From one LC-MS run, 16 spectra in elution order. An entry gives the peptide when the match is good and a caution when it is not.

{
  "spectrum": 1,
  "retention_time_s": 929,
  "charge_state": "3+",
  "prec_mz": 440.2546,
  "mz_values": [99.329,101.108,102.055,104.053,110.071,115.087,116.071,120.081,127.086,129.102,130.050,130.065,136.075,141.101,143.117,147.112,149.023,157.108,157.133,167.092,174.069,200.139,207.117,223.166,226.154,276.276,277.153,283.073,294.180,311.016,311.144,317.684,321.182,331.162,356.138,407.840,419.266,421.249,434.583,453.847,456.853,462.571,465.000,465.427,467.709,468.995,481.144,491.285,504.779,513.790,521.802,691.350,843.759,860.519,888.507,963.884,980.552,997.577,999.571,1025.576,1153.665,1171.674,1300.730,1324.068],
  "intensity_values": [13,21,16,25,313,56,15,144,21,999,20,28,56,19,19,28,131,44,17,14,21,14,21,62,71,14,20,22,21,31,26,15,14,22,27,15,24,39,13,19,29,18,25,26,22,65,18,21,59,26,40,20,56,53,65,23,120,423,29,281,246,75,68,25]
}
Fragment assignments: none
First choice: no confident match
Precursor neutral mass: 1317.742 Da

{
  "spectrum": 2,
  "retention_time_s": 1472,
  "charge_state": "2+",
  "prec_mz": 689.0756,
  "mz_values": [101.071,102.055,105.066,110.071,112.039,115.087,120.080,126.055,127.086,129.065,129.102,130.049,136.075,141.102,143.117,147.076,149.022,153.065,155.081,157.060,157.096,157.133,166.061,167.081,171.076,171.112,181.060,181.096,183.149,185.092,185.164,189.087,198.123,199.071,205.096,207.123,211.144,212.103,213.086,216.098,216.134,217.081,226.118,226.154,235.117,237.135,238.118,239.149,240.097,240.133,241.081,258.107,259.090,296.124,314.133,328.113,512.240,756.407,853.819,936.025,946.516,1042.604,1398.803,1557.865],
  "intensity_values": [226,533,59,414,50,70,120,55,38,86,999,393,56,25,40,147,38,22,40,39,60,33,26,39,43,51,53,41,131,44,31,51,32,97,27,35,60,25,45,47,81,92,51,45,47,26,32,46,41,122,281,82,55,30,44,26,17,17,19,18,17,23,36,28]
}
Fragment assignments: none
First choice: unknown
Precursor neutral mass: 1376.137 Da

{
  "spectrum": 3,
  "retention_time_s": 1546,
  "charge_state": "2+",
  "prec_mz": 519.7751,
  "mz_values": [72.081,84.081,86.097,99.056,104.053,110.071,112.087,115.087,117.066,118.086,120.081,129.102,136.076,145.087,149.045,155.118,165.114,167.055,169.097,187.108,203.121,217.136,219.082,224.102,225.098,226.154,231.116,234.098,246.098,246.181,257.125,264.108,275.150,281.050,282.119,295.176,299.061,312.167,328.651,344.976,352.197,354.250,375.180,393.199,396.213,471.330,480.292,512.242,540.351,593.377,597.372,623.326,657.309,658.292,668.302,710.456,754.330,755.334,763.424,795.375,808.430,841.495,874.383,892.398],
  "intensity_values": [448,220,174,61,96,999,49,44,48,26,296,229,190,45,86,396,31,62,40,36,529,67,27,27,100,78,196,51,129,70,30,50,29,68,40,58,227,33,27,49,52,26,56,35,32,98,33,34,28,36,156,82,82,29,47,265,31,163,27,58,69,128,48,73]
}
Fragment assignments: none
First choice: unassigned
Precursor neutral mass: 1037.536 Da

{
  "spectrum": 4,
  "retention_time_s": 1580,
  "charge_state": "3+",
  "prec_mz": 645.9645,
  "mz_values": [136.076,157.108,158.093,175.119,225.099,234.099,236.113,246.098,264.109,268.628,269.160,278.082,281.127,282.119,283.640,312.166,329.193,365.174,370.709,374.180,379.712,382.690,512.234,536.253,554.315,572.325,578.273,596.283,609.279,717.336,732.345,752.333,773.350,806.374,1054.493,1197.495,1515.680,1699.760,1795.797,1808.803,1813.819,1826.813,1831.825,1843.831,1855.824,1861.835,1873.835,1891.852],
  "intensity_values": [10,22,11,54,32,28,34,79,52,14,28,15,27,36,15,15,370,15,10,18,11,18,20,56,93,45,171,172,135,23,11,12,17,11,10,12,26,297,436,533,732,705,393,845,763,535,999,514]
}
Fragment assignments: none
First choice: unknown
Precursor neutral mass: 1934.872 Da

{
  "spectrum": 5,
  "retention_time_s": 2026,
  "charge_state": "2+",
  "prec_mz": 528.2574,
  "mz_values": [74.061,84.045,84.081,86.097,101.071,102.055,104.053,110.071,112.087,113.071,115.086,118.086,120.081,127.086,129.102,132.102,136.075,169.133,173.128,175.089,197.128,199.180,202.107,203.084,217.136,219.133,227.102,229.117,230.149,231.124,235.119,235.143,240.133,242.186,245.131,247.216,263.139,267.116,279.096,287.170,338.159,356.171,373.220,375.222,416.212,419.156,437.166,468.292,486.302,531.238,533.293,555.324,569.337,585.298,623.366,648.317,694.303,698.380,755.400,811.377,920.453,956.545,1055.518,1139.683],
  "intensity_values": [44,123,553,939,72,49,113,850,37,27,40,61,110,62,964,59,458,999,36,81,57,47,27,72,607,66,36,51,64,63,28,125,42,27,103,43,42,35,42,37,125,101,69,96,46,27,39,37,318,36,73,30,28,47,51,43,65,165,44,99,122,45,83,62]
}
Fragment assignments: 118.086 = y1 | 375.222 = y3 | 533.293 = y5 | 648.317 = y6 | 811.377 = y7 | 245.131 = b2 | 229.117 = y2-H2O | 217.136 = a2 | 287.170 = int GTK | 416.212 = int GTKE | 437.166 = int YDGT | 74.061 = Imm-T | 84.045 = Imm-E-H2O | 84.081 = Imm-K-NH3 | 86.097 = Imm-L/I | 102.055 = Imm-E | 104.053 = Imm-M | 136.075 = Imm-Y
First choice: LMYDGTKEV
Conf.: 85%
Theoretical neutral mass: 1054.5005 Da; Share of listed intensity explained: 39%; Precursor neutral mass: 1054.500 Da

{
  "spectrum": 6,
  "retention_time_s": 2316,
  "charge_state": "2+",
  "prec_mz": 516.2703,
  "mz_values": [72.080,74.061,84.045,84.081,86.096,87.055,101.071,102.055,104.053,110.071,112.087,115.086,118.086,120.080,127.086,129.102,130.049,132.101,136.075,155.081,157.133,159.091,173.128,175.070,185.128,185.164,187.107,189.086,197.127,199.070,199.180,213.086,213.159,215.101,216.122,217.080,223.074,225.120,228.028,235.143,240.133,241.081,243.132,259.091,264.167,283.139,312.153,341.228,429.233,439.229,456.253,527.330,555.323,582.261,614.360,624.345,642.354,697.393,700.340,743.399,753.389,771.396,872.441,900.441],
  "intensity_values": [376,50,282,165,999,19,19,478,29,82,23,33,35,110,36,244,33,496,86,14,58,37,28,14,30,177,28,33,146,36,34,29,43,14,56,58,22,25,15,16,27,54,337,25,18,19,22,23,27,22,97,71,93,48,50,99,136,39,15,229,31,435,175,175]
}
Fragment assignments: 132.101 = y1 | 185.128 = b2 | 341.228 = b3 | 456.253 = b4 | 555.323 = b5 | 642.354 = b6 | 771.396 = b7 | 900.441 = b8 | 243.132 = y2-H2O | 439.229 = b4-NH3 | 624.345 = b6-H2O | 753.389 = b7-H2O | 157.133 = a2 | 527.330 = a5 | 614.360 = a6 | 743.399 = a7 | 872.441 = a8 | 187.107 = int VS | 189.086 = int SE-CO | 199.070 = int SE-H2O | 215.101 = int DV | 217.080 = int SE | 241.081 = int EE-H2O | 259.091 = int EE | 72.080 = Imm-V | 84.045 = Imm-E-H2O | 86.096 = Imm-L/I | 102.055 = Imm-E | 112.087 = Imm-R-NH3
First choice: ALRDVSEEL
Conf.: 95%
Theoretical neutral mass: 1030.5295 Da; Share of listed intensity explained: 73%; Precursor neutral mass: 1030.526 Da

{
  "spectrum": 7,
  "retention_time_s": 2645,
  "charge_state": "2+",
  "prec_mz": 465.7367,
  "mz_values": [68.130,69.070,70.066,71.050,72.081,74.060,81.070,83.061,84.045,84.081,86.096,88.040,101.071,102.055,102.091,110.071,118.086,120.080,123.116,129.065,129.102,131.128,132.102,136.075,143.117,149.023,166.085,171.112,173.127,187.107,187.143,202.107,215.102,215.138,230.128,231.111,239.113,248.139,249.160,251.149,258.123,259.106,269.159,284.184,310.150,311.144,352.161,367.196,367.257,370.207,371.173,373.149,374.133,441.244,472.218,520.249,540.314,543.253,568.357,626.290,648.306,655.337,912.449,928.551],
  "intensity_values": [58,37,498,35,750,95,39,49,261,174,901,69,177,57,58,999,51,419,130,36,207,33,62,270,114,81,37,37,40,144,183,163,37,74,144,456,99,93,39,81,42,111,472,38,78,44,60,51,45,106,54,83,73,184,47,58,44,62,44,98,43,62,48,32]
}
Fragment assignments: 132.102 = y1 | 269.159 = y2 | 370.207 = y3 | 441.244 = y4 | 540.314 = y5 | 655.337 = y6 | 251.149 = y2-H2O | 258.123 = b2-H2O | 259.106 = b2-NH3 | 373.149 = b3-H2O | 374.133 = b3-NH3 | 472.218 = b4-H2O | 543.253 = b5-H2O | 101.071 = a1 | 248.139 = a2 | 143.117 = int VA-CO | 171.112 = int VA | 187.107 = int DV-CO | 215.102 = int DV | 239.113 = int TH | 310.150 = int ATH | 72.081 = Imm-V | 74.060 = Imm-T | 84.045 = Imm-Q-NH3 | 86.096 = Imm-L/I | 88.040 = Imm-D | 110.071 = Imm-H | 120.080 = Imm-F
First choice: QFDVATHL
Conf.: 99%
Theoretical neutral mass: 929.4607 Da; Share of listed intensity explained: 62%; Precursor neutral mass: 929.459 Da

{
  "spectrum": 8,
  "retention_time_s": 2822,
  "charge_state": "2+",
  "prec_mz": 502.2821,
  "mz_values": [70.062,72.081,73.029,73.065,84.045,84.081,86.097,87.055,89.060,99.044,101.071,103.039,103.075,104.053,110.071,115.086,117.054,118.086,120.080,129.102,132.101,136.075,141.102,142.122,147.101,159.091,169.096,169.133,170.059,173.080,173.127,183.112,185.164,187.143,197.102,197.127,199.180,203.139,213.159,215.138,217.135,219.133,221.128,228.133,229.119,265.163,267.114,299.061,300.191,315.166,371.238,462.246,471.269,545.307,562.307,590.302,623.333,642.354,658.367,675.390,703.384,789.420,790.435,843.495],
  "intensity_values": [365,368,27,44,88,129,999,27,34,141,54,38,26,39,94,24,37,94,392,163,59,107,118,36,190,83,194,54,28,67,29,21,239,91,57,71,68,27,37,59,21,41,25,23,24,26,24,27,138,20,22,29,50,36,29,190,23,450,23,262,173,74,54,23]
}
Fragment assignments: 118.086 = y1 | 545.307 = y5 | 642.354 = y6 | 789.420 = y7 | 215.138 = b2 | 197.127 = b2-H2O | 187.143 = a2 | 72.081 = Imm-V | 86.097 = Imm-L/I | 120.080 = Imm-F
First choice: LTFPVRDGV
Conf.: 50%
Precursor neutral mass: 1002.550 Da

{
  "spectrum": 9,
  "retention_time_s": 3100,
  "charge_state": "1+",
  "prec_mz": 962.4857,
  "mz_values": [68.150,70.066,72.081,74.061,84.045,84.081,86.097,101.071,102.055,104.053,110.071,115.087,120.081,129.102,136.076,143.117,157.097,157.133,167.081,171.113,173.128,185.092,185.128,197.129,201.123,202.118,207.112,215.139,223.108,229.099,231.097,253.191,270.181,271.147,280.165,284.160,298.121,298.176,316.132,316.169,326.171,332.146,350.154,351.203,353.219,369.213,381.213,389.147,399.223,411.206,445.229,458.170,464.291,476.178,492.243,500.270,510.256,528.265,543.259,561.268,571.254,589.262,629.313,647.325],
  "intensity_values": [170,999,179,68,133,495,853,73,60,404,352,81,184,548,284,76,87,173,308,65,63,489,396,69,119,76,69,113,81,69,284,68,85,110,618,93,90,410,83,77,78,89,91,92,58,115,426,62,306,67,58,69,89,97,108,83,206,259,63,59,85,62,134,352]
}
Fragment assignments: 350.154 = y3 | 647.325 = y6 | 185.128 = b2 | 316.169 = b3 | 231.097 = y2-H2O | 332.146 = y3-H2O | 445.229 = y4-H2O | 629.313 = y6-H2O | 157.133 = a2 | 280.165 = int PSL-H2O | 298.121 = int MPS-H2O | 298.176 = int PSL | 316.132 = int MPS | 399.223 = int PSLT | 528.265 = int PSLTE | 70.066 = Imm-P | 74.061 = Imm-T | 84.045 = Imm-E-H2O | 86.097 = Imm-L/I | 102.055 = Imm-E | 104.053 = Imm-M
First choice: ALMPSLTET
Conf.: 75%
Precursor neutral mass: 961.478 Da

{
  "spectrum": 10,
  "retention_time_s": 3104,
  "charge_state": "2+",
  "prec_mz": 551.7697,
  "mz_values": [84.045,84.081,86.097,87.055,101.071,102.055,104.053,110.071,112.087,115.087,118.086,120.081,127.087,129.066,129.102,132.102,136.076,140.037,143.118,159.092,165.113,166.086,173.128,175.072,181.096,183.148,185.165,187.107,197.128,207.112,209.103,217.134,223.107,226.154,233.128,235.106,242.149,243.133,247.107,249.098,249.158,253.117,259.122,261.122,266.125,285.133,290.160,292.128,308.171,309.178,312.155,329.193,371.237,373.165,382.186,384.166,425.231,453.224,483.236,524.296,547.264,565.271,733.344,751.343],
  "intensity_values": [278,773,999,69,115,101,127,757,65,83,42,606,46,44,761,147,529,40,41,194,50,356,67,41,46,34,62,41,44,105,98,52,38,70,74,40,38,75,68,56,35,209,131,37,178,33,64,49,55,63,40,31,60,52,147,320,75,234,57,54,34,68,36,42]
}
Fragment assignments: 166.086 = y1 | 253.117 = y2 | 266.125 = b2 | 565.271 = b5 | 751.343 = b6 | 235.106 = y2-H2O | 249.098 = b2-NH3 | 547.264 = b5-H2O | 733.344 = b6-H2O | 84.045 = Imm-Q-NH3 | 101.071 = Imm-Q | 110.071 = Imm-H | 120.081 = Imm-F | 159.092 = Imm-W
First choice: HQPTTWVSF
Conf.: 90%
Theoretical neutral mass: 1101.5243 Da; Share of listed intensity explained: 32%; Precursor neutral mass: 1101.525 Da

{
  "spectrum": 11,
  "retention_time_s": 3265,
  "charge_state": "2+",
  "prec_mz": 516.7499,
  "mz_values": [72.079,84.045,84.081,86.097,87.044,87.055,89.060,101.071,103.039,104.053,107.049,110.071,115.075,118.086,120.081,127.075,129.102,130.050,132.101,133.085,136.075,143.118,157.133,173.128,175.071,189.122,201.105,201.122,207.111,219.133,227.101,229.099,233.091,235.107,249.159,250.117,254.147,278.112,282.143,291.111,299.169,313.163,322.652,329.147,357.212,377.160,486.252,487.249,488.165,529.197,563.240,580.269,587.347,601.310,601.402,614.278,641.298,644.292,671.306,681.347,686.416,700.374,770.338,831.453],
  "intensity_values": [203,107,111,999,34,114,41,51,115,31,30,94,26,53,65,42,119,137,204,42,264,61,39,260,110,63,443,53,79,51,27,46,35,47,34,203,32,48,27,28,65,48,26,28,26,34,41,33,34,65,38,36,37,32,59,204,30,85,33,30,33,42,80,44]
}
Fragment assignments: none
First choice: no confident match
Precursor neutral mass: 1031.485 Da

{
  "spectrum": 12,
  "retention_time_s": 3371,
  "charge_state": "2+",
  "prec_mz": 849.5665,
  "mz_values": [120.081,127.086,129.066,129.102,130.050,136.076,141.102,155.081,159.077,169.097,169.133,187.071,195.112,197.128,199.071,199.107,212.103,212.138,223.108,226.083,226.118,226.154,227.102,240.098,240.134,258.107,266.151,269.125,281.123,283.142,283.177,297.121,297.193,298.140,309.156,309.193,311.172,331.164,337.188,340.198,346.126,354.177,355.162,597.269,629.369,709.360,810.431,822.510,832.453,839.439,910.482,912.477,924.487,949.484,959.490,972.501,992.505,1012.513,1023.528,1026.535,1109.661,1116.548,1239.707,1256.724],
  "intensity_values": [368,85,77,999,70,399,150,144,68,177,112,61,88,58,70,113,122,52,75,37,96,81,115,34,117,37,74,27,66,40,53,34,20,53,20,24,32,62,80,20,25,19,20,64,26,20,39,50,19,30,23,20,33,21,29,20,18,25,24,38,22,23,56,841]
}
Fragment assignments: none
First choice: no confident match
Precursor neutral mass: 1697.118 Da

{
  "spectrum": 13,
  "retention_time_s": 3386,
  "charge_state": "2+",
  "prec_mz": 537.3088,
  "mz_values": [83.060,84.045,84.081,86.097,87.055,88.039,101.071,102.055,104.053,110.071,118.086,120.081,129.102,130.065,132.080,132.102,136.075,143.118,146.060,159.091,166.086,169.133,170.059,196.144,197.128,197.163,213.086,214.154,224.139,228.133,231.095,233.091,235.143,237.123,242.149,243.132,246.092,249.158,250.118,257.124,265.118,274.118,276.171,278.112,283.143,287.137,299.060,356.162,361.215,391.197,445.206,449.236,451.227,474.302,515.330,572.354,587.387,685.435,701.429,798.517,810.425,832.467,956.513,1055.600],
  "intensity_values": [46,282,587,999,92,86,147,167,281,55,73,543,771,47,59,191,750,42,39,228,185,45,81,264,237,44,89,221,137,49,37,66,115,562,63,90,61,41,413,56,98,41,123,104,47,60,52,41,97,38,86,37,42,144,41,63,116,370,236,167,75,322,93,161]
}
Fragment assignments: 118.086 = y1 | 361.215 = y3 | 474.302 = y4 | 587.387 = y5 | 701.429 = y6 | 832.467 = y7 | 242.149 = b2 | 224.139 = b2-H2O | 356.162 = b3-NH3 | 101.071 = a1 | 214.154 = a2 | 84.045 = Imm-Q-NH3 | 86.097 = Imm-L/I | 87.055 = Imm-N | 104.053 = Imm-M
First choice: QLMNLIRSV
Conf.: 98%
Theoretical neutral mass: 1072.6063 Da; Share of listed intensity explained: 30%; Precursor neutral mass: 1072.603 Da

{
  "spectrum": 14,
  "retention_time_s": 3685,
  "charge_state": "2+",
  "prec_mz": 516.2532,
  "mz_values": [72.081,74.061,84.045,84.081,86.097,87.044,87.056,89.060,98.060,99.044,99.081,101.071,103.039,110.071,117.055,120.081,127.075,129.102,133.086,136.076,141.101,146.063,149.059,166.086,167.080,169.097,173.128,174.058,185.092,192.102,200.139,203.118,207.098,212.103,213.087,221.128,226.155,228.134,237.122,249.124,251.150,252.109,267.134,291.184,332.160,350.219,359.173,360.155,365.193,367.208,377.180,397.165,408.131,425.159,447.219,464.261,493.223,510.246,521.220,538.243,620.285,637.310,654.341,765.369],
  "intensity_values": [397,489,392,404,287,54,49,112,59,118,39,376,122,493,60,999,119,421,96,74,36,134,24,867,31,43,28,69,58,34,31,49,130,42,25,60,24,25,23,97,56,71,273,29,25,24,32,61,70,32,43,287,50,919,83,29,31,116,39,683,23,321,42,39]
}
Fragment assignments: 166.086 = y1 | 267.134 = y2 | 174.058 = b1 | 425.159 = b3 | 538.243 = b4 | 637.310 = b5 | 765.369 = b6 | 249.124 = y2-H2O | 377.180 = y3-H2O | 408.131 = b3-NH3 | 521.220 = b4-NH3 | 620.285 = b5-NH3 | 146.063 = a1 | 397.165 = a3 | 510.246 = a4 | 200.139 = int VQ-CO | 228.134 = int VQ | 251.150 = int HI | 252.109 = int NH | 350.219 = int HIV | 365.193 = int NHI | 464.261 = int NHIV | 72.081 = Imm-V | 74.061 = Imm-T | 84.045 = Imm-Q-NH3 | 86.097 = Imm-L/I | 87.056 = Imm-N | 101.071 = Imm-Q | 110.071 = Imm-H | 120.081 = Imm-F
First choice: (+42.01)-MNHIVQTF
Conf.: 95%
Theoretical neutral mass: 1030.4906 Da; Share of listed intensity explained: 75%; Precursor neutral mass: 1030.492 Da

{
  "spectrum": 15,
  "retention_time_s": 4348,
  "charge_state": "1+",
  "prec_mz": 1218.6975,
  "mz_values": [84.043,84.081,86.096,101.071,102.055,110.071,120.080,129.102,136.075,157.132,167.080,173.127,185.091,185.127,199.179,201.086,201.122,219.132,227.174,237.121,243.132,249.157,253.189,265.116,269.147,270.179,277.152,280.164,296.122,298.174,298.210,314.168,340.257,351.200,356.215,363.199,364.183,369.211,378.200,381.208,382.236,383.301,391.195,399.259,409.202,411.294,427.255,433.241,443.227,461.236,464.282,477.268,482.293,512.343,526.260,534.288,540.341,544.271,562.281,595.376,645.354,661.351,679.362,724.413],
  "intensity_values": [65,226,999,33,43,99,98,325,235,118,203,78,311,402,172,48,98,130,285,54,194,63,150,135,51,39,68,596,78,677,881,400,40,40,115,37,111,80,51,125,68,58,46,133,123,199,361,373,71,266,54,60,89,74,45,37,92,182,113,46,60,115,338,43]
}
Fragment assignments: 219.132 = y2 | 679.362 = y6 | 185.127 = b2 | 298.210 = b3 | 411.294 = b4 | 540.341 = b5 | 724.413 = b7 | 201.122 = y2-H2O | 364.183 = y3-H2O | 477.268 = y4-H2O | 661.351 = y6-H2O | 157.132 = a2 | 383.301 = a4 | 512.343 = a5 | 280.164 = int PSL-H2O | 298.174 = int PSL | 340.257 = int LIL | 356.215 = int ILE | 378.200 = int LYT | 461.236 = int PSLY | 562.281 = int PSLYT | 84.043 = Imm-E-H2O | 86.096 = Imm-L/I | 102.055 = Imm-E | 136.075 = Imm-Y
First choice: ALILEPSLYTV
Conf.: 90%
Theoretical neutral mass: 1217.6907 Da; Share of listed intensity explained: 54%; Precursor neutral mass: 1217.690 Da

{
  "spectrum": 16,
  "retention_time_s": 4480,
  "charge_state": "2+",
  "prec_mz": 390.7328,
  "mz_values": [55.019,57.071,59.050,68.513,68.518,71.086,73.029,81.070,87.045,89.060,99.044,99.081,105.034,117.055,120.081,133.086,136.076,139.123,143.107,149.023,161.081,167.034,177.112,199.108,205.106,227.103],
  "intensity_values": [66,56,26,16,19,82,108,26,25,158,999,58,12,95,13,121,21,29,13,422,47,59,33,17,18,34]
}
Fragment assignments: none
First choice: unknown
Precursor neutral mass: 779.451 Da

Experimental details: Species sampled: Homo sapiens. Immunopeptidomics study profiling the HLA class I ligandome (peptides presented by HLA class I) of the colorectal cancer cell line HCT15 carrying beta-2-microglobulin (HCT15/b2m). HLA class I complexes were immunoprecipitated with the W6/32 antibody and the eluted peptides analysed by LC-MS/MS; a single run is deposited. The workflow contained no protease digestion step. The instrument used was Q Exactive.